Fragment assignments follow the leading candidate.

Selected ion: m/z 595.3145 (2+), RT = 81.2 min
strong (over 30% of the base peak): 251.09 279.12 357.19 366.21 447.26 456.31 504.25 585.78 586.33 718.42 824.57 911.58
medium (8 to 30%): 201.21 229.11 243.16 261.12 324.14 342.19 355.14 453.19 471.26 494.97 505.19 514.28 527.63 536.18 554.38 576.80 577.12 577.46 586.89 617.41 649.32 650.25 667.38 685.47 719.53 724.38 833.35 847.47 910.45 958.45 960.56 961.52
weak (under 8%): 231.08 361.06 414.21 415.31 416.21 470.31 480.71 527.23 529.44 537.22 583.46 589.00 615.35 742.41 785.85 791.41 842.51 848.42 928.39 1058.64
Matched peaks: y4 = 504.25; y3 = 447.26; prec-H2O++ = 585.78; y6 = 718.42; y7 = 847.47; y8 = 960.56; b5-H2O = 554.38; b4-H2O = 453.19; b6-H2O = 667.38; y2 = 261.12; b6 = 685.47; y5 = 617.41; b8-H2O = 910.45; b7-H2O = 724.38; y8 M+1 = 961.52; b2 = 229.11; y4 M+1 = 505.19; b3-H2O = 324.14; b4 = 471.26; y2-H2O = 243.16; b3 = 342.19; y6 M+1 = 719.53; a2 = 201.21; y7 M+1 = 848.42; b7 = 742.41; y8++ = 480.71; y7-H2O++ = 415.31; b8 = 928.39
Sequence: EVLETLGWNK isolated at M+1 0.90; else MFSPEQIPIK 0.05
The fragments do not clearly separate these candidates.
Modified residues: none | Theoretical neutral mass: 1187.6186 Da | Matched intensity: 42% | Backbone bonds with an ion: 7 of 9 | Observed mass: 1188.614 Da (M+1 peak) | Order not fixed by the main ion series: E1-V2, N9-K10

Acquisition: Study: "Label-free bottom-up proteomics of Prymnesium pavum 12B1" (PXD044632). The biological material was derived from Prymnesium parvum. Experimental condition: strain: 12B1; material: lyophilized cell pellet; extract: tryptic peptides (urea/SDS lysate). Peptides were produced with trypsin as the protease. Precursors were fragmented using CID; instrument: Orbitrap Fusion. MS2 resolution: low (0.5 m/z tolerance).